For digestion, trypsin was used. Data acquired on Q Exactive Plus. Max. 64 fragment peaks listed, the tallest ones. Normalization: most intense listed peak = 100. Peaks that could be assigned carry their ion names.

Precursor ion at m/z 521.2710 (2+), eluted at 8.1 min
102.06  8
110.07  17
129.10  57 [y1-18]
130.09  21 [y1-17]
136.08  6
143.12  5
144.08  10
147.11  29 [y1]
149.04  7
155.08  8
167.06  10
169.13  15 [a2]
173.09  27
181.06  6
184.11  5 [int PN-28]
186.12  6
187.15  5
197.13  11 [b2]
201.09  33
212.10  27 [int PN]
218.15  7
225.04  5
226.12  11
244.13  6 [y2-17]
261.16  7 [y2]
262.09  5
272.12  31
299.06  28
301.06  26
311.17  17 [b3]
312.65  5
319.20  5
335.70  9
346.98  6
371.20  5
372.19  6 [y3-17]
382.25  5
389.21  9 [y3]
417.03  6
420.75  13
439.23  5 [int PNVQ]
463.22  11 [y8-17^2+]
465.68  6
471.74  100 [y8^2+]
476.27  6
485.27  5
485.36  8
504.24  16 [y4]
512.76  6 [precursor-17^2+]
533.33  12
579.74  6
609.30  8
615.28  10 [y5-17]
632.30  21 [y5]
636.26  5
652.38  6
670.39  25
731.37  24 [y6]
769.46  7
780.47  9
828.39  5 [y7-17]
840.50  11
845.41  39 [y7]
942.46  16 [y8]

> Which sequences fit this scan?
VPNVQDQNK
P(correct): 99%
Runners-up: none